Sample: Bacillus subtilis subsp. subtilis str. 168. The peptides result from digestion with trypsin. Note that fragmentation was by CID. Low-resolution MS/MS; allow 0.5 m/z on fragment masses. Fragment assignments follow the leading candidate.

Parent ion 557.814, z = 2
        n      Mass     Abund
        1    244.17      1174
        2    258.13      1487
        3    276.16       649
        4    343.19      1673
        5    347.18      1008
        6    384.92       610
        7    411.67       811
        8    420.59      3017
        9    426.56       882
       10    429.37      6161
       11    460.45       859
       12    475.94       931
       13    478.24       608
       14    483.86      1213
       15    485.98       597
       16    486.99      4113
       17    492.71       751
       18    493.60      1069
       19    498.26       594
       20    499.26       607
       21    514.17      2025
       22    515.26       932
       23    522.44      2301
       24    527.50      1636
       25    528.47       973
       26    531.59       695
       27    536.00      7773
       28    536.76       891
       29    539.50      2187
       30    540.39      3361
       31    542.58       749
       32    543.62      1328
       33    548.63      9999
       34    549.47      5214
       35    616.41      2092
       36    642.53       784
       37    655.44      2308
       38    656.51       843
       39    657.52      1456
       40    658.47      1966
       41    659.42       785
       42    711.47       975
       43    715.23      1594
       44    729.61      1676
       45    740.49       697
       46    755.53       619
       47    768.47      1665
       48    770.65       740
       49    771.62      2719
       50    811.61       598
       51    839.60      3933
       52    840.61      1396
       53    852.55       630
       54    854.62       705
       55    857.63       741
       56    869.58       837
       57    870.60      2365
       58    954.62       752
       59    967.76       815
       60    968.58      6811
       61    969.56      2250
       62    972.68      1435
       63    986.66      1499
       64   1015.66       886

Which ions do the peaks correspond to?
276.16 [y(2) +EK], 347.18 [y(3) +A], 460.45 [y(4) +I], 616.41 [y(5) +R], 729.61 [y(6) +L], 857.63 [y(7) +Q], 429.37 [y(7) 2+], 972.68 [y(8) +D], 486.99 [y(8) 2+], 522.44 [y(9) 2+ +A], 258.13 [b(3) +AAD], 499.26 [b(5) +QL], 655.44 [b(6) +R], 768.47 [b(7) +I], 384.92 [b(7) 2+], 839.60 [b(8) +A], 968.58 [b(9) +E], 711.47 [y(6)-H2O], 954.62 [y(8)-H2O], 740.49 [a(7)], 811.61 [a(8)], 420.59 [b(8) 2+ or y(7)-H2O 2+], 548.63 [p-H2O 2+], 656.51 [b(6) iso1], 840.61 [b(8) iso1], 969.56 [b(9) iso1]

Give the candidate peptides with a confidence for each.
{"AADQLRIAEK": "99%"}